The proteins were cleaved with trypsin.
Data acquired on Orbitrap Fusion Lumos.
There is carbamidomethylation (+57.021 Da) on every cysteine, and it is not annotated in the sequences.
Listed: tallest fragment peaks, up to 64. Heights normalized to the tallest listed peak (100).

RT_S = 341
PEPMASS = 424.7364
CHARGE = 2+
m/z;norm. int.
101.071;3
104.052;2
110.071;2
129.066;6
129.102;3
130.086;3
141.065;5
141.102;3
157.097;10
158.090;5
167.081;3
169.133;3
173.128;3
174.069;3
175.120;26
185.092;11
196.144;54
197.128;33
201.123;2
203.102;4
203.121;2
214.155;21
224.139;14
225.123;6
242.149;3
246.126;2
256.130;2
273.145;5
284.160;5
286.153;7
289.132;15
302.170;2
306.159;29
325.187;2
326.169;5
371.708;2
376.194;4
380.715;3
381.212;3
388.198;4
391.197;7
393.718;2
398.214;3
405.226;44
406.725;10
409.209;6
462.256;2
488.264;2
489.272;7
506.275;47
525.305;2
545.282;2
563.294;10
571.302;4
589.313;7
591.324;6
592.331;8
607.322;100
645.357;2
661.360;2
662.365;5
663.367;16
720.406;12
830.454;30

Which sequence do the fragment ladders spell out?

For the precursor at m/z 424.7364 in charge state 2+, the neutral mass is 847.458 Da.

y ladder, starting at 19.018 for water plus a proton, read from the C-terminus:
y1 175.120: +156.102 = R
y2 306.159: +131.039 = M
y3 405.226: +99.067 = V
y4 506.275: +101.049 = T
y5 607.322: +101.047 = T
y6 720.406: +113.084 = L/I
The gap from the last y ion to the whole peptide (MH+) is 128.06, which corresponds to Q

QLTTVMR, calculated mass 847.459 Da, is the peptide that was matched. The steps do not tell L from I, so the letters chosen there are not shown by the ladders.

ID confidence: 0.99
Marked peaks:
y1 175.120
y2 306.159
y3 405.226
y4 506.275
y5 607.322
y6 720.406
b2 242.149
y1-NH3 158.090
y2-NH3 289.132
y3-NH3 388.198
y4-H2O 488.264
y5-H2O 589.313
b2-H2O 224.139
b2-NH3 225.123
b3-H2O 325.187
b3-NH3 326.169
b5-H2O 525.305
a1 101.071
a2 214.155
int. TV-CO 173.128
int. TT-H2O 185.092
int. TV 201.123
int. TT 203.102
int. TTV-H2O 284.160
int. TTV 302.170
Imm-M 104.052